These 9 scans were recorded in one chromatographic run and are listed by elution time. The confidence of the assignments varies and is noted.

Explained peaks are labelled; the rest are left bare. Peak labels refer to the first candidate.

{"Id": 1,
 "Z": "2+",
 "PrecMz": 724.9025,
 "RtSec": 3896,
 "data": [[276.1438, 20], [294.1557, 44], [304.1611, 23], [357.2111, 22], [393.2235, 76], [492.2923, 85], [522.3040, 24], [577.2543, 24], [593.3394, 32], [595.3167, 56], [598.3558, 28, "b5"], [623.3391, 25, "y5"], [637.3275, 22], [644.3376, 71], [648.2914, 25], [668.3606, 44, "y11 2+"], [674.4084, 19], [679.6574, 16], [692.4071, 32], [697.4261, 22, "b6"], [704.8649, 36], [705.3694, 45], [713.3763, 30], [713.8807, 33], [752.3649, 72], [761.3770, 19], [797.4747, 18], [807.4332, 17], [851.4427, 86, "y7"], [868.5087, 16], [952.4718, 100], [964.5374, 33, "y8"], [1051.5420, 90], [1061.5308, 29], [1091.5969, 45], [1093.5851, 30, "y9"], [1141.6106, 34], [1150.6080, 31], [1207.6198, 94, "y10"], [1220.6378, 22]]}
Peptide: IKNEIVESQ[+0.9840]IFK
Reliability: good
PTMs: deamidation on Q9
Bonds covered: 7 of 11
Precursor neutral mass: 1447.790 Da

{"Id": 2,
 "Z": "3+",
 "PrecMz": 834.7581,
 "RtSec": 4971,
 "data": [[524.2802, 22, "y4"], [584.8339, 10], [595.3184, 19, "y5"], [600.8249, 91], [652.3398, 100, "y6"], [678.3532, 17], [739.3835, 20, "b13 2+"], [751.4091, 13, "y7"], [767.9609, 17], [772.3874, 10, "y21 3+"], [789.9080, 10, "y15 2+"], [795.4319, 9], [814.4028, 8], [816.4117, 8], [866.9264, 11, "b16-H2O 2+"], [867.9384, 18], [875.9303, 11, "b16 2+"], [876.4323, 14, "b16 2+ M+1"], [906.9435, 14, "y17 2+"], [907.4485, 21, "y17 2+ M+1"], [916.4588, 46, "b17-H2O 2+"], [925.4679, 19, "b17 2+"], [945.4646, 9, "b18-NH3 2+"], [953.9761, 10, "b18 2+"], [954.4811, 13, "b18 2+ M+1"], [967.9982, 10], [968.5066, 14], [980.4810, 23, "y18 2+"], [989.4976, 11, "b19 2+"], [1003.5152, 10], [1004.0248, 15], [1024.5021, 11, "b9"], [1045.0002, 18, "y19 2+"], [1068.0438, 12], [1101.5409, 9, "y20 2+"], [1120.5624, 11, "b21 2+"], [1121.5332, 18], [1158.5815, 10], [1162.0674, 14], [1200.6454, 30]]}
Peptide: SVLLEFSM[+15.9949]TPLDKGESVGAYVSR as its M+1 isotope
Reliability: firm
PTMs: oxidation on M8
Bonds covered: 13 of 22
Precursor neutral mass: 2501.252 Da (M+1 peak)

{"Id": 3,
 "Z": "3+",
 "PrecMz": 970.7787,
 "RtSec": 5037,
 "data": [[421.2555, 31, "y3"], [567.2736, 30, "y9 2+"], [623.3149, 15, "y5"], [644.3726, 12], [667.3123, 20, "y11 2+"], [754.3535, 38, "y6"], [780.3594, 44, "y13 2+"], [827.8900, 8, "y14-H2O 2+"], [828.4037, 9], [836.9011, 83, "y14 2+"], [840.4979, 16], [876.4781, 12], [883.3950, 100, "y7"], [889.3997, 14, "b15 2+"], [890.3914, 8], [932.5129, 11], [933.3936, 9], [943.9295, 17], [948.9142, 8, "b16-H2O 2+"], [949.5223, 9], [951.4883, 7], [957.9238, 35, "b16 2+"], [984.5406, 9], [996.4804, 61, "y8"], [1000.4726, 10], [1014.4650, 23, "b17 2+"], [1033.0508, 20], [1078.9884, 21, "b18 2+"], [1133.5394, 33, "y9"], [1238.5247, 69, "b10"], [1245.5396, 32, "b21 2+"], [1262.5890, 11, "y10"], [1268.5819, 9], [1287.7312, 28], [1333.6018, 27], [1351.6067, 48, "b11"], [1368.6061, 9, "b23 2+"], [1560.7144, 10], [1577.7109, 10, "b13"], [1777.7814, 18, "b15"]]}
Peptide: IMMSNNFREDLPEAEHIQ[+0.9840]MSDFVR
Reliability: good
PTMs: deamidation on Q18
Bonds covered: 11 of 23
Precursor neutral mass: 2909.314 Da

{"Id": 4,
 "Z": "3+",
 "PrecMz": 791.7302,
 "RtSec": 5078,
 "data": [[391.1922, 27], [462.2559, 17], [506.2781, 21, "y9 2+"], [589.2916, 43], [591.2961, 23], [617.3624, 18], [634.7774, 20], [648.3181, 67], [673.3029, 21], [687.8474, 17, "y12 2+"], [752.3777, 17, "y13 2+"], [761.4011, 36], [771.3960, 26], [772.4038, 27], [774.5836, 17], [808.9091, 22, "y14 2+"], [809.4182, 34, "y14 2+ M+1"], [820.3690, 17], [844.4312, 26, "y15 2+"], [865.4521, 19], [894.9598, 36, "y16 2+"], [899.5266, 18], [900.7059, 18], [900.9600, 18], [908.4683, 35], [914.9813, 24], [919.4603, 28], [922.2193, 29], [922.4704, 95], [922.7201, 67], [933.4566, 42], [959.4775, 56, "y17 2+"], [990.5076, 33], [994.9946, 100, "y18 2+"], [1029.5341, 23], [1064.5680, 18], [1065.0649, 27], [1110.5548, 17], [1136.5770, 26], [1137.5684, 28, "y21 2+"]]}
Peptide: VGDIAETAIQ[+0.9840]TFN[+0.9840]GNKVHLGMR
Reliability: good
PTMs: deamidation on Q10 and deamidation on N13
Bonds covered: 9 of 21
Precursor neutral mass: 2372.169 Da

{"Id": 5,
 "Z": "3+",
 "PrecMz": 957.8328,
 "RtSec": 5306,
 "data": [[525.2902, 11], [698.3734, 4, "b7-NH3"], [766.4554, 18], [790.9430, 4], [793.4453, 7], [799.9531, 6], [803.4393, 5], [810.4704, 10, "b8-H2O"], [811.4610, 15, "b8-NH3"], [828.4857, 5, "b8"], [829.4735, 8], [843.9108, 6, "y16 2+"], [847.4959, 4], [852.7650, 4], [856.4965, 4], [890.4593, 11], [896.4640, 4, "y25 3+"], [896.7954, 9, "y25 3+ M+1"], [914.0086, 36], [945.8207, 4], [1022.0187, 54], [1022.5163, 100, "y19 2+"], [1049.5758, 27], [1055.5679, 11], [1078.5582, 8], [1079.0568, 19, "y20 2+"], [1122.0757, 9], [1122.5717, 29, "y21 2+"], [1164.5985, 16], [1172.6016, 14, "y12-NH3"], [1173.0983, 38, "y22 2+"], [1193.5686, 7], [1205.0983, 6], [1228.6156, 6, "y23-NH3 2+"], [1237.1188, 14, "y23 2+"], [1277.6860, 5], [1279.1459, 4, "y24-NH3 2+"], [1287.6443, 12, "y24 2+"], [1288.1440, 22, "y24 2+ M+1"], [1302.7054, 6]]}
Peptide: LALTQTSIPFIYGNYGDTN[+0.9840]AVASGLKR
Reliability: tentative
Alternatives: LALTQTSIPFIYGN[+0.9840]YGDTNAVASGLKR (speculative); LALTQ[+0.9840]TSIPFIYGNYGDTNAVASGLKR (speculative)
The fragments leave the site open.
Precursor neutral mass: 2870.477 Da

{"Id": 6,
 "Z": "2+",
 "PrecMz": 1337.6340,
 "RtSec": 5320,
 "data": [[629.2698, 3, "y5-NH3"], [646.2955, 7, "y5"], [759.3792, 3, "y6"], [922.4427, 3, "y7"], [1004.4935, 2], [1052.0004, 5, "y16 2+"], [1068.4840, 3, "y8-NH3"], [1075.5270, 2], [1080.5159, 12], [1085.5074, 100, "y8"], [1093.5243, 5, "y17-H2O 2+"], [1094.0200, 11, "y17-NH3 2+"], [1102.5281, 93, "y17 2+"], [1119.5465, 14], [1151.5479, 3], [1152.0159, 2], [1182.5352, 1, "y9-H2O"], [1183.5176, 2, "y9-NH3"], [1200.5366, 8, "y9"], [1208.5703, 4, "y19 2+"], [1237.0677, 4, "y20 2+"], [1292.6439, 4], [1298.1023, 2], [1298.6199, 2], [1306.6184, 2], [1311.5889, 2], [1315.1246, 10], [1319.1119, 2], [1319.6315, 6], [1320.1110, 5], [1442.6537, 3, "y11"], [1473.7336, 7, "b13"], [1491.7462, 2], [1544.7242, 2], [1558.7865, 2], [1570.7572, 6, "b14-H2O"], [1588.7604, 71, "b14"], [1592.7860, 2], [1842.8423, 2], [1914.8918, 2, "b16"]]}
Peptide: VTGPDTPFPYRLEDYYLPNEMR as its M+1 isotope
Reliability: firm
PTMs: none
Bonds covered: 10 of 21
Precursor neutral mass: 2673.253 Da (M+1 peak)

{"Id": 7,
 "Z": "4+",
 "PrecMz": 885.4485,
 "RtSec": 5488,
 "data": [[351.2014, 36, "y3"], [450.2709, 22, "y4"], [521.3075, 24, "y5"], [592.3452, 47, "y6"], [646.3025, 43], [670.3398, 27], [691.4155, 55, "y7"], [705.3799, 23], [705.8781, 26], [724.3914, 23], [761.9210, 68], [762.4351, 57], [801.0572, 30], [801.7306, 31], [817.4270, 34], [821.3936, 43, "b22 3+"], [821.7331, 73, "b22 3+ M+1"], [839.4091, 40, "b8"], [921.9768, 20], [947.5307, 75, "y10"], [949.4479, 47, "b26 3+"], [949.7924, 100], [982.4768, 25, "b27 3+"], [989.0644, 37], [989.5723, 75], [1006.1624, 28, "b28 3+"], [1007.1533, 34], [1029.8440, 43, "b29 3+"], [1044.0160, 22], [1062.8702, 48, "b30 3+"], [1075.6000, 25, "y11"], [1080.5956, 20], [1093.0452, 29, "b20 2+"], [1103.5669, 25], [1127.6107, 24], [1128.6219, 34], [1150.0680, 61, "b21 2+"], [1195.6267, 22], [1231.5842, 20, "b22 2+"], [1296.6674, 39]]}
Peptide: AYYALAEGDHKEPVLAIDEVNYQGQAVAAVFGK as its M+2 isotope
Reliability: good
PTMs: none
Bonds covered: 10 of 32
Precursor neutral mass: 3537.765 Da (M+2 peak)

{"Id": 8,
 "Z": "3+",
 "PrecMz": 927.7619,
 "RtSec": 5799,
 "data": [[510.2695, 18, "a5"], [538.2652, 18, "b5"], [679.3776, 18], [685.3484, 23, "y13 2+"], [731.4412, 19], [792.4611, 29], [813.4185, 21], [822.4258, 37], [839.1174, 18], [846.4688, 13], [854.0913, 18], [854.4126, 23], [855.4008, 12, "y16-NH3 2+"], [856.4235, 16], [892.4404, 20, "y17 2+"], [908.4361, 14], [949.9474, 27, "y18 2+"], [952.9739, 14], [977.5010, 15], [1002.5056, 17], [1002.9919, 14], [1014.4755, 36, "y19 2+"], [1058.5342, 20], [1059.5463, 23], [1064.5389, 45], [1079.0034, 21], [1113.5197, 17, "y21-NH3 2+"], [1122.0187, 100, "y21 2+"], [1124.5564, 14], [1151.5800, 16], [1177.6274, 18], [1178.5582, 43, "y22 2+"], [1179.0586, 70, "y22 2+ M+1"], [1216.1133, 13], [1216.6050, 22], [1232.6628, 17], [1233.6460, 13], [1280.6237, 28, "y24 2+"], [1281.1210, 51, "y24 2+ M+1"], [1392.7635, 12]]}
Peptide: GYGFISQEN[+0.9840]GEDIFVHYSAIGGSGFK as its M+1 isotope
Reliability: fair
Alternatives: GYGFISQ[+0.9840]EN[+0.9840]GEDIFVHYSAIGGSGFK (speculative)
The extra dalton could be deamidation or an isotope peak.
Precursor neutral mass: 2780.264 Da (M+1 peak)

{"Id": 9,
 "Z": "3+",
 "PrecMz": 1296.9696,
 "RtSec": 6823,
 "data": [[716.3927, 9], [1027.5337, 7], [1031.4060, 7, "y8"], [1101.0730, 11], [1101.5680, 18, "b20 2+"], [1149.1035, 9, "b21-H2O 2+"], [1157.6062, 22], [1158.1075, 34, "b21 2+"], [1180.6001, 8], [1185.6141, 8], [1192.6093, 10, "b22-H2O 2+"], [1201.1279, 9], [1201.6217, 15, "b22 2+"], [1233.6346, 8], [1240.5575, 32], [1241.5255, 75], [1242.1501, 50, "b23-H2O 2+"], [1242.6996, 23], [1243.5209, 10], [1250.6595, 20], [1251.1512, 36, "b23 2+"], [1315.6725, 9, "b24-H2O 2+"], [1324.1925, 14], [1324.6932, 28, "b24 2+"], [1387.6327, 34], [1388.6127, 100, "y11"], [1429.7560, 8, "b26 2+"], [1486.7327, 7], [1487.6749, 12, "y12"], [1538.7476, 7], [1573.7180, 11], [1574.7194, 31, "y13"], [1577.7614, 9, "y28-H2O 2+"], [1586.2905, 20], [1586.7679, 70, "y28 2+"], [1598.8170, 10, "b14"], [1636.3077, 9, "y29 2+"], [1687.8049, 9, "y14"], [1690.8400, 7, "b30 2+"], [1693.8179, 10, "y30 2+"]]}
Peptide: FLQ[+0.9840]LDVPPSLREDSGLQSAFLSVFPIEDYN[+0.9840]GNYR
Reliability: tentative
Alternatives: FLQLDVPPSLREDSGLQSAFLSVFPIEDYN[+0.9840]GNYR as its M+1 isotope (speculative)
The extra dalton could be deamidation or an isotope peak.
Precursor neutral mass: 3887.887 Da

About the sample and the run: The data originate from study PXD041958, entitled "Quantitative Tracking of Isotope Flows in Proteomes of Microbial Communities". Conditions of this sample: organism: acid mine drainage microbial community; material: biofilm; time: time point 0; setting: laboratory bioreactor, 40 °C, aerobic. Proteolysis was carried out with trypsin. Mass spectrometer: LTQ Orbitrap Velos. Fragmentation method: CID.